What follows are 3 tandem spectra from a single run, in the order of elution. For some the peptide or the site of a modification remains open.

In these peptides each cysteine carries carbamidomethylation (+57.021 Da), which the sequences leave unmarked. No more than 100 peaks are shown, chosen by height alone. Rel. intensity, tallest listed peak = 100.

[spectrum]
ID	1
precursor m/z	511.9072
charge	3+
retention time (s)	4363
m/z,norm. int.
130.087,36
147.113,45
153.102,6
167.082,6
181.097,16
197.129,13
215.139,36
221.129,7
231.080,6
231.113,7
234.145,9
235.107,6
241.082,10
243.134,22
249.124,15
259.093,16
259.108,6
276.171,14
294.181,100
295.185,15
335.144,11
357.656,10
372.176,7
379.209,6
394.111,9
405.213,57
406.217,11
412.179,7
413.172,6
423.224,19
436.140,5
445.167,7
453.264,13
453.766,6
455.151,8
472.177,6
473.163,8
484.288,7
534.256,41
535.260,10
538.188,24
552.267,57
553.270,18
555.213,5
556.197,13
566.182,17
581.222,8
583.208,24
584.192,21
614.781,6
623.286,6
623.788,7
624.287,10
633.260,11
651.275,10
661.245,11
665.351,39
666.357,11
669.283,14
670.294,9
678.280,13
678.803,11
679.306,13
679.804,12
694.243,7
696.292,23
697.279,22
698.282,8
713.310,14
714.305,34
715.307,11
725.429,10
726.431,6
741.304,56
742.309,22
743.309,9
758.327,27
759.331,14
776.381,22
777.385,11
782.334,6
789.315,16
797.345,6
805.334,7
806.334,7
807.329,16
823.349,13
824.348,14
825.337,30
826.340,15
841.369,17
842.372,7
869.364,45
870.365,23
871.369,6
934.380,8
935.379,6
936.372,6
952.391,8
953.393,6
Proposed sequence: IEFTPEQIEEFK, carrying an aluminium ion in place of three protons (+23.958 Da) at an undetermined site 0.90
Peaks accounted for: 130.087 [y1-NH3]; 147.113 [y1]; 215.139 [a2]; 221.129 [int. FT-CO]; 231.113 [int. FT-H2O]; 241.082 [int. EE-H2O]; 243.134 [b2]; 249.124 [int. FT]; 259.093 [int. EE]; 276.171 [y2-H2O]; 294.181 [y2]; 295.185 [y2 iso1]; 372.176 [int. IEE]; 405.213 [y3-H2O]; 406.217 [y3-H2O iso1]; 423.224 [y3]; 534.256 [y4-H2O]; 535.260 [y4-H2O iso1]; 552.267 [y4]; 553.270 [y4 iso1]; 665.351 [y5]; 666.357 [y5 iso1]; 713.310 [a6]; 741.304 [b6]; 742.309 [b6 iso1]; 743.309 [b6 iso2]; 776.381 [y6-NH3]; 777.385 [y6-NH3 iso1]; 841.369 [a7]; 842.372 [a7 iso1]; 869.364 [b7]; 870.365 [b7 iso1]; 871.369 [b7 iso2]

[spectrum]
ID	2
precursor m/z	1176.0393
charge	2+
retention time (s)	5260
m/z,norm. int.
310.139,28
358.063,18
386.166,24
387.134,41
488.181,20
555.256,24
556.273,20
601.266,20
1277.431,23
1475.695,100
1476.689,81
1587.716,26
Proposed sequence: CPETLFQPSFIGMESAGIHET 0.90
Peaks accounted for: 386.166 [y3]; 387.134 [b3]; 488.181 [b4]; 556.273 [y5]; 601.266 [b5]; 1475.695 [y14]; 1476.689 [y14 iso1]

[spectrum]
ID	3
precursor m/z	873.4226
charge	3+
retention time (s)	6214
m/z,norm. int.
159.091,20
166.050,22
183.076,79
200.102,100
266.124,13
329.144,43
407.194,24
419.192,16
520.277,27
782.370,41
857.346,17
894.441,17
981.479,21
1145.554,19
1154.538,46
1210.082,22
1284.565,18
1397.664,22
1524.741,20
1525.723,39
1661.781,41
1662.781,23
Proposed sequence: AQELSEWIHQLESEK(fo)FDLMEK 0.35; or something else 0.65
Peaks accounted for: 159.091 [imm W]; 183.076 [b2-NH3]; 200.102 [b2]; 266.124 [int. HQ]; 329.144 [b3]; 407.194 [y3]; 419.192 [int. K(fo)FD]; 520.277 [y4]; 782.370 [y6]; 1145.554 [y18++]; 1154.538 [y9]; 1210.082 [y19++]; 1661.781 [y13]; 1662.781 [y13 iso1]

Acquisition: The sample comes from Mus musculus. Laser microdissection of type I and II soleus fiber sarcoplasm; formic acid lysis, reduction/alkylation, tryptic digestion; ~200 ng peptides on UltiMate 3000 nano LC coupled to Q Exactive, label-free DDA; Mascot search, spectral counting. Conditions of this sample: material: soleus muscle fiber sarcoplasm, laser-microdissected; extract: tryptic digest. Protein digestion was performed with trypsin. Instrument: Q Exactive.